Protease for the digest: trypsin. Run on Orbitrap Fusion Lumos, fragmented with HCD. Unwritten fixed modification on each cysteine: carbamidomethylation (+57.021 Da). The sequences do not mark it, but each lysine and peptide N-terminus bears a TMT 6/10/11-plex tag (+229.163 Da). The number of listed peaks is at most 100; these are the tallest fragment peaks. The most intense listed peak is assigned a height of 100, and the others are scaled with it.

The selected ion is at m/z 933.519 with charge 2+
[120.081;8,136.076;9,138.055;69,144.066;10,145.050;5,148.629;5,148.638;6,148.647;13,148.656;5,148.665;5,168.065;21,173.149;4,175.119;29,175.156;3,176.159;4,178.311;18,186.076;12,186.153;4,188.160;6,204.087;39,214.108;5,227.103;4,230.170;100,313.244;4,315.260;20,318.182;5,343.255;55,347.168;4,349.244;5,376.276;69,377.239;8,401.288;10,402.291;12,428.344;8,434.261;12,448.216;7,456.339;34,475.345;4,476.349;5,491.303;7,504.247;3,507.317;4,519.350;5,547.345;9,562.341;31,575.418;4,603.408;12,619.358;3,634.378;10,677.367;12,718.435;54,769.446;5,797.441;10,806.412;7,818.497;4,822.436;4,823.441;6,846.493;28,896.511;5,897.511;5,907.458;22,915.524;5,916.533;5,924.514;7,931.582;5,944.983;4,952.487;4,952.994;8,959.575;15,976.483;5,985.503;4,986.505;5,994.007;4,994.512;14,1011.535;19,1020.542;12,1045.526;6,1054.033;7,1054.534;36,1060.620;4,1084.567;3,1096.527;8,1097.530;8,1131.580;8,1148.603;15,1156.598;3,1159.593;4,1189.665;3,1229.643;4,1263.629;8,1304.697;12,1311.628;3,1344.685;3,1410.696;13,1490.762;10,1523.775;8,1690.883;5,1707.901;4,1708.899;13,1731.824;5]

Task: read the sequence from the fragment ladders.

The 2+ precursor ion, m/z 933.519, has neutral mass 1865.023 Da.

y series read C-terminus first; origin at water plus a proton (19.018):
y1 376.276: +357.258 = K(+229.16)
y2 491.303: +115.027 = D
y3 562.341: +71.038 = A
y4 677.367: +115.026 = D
y5 806.412: +129.045 = E
y6 907.458: +101.046 = T
y7 1020.542: +113.084 = L/I
y8 1148.603: +128.061 = Q
y9 1263.629: +115.026 = D
y10 1410.696: +147.067 = F
y11 1523.775: +113.079 = L/I
Remainder from the last y ion to MH+: 342.26 = L/I with the terminal +229.16

Stepping through the b ions from the N-terminus, beginning from a proton (1.007):
b1 343.255: +342.248 = L/I with the terminal +229.16
b2 456.339: +113.084 = L/I
b3 603.408: +147.069 = F
b4 718.435: +115.027 = D
b5 846.493: +128.058 = Q
b6 959.575: +113.082 = L/I
b7 1060.620: +101.045 = T
b8 1189.665: +129.045 = E
b9 1304.697: +115.032 = D
b? 1490.762: +186.065 = a gap consistent with W, or A + D, or E + G
MH+ - H2O - last b ion: 357.26 = K(+229.16)

Answer: the peptide is LIFDQLTEDADK, with calculated mass 1865.019 Da. The ladders do not distinguish L from I.

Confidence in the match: 99%
What each peak is: 230.17: tag ion | 376.28: y1 | 343.26: b1 | 718.44: b4 | 456.34: b2 | 562.34: y3 | 846.49: b5 | 907.46: y6 | 315.26: a1 | 1148.60: y8 | 959.58: b6 | 1410.70: y10 | 1020.54: y7 | 603.41: b3 | 1304.70: b9 | 677.37: y4 | 1490.76: b11 | 120.08: imm(F) | 1263.63: y9 | 1523.78: y11 | 1131.58: y8-NH3 | 428.34: a2 | 491.30: y2 | 806.41: y5 | 924.51: precursor-H2O^2 | 931.58: a6 | 818.50: a5 | 1060.62: b7 | 575.42: a3 | 1189.67: b8 | 504.25: internal-IFDQ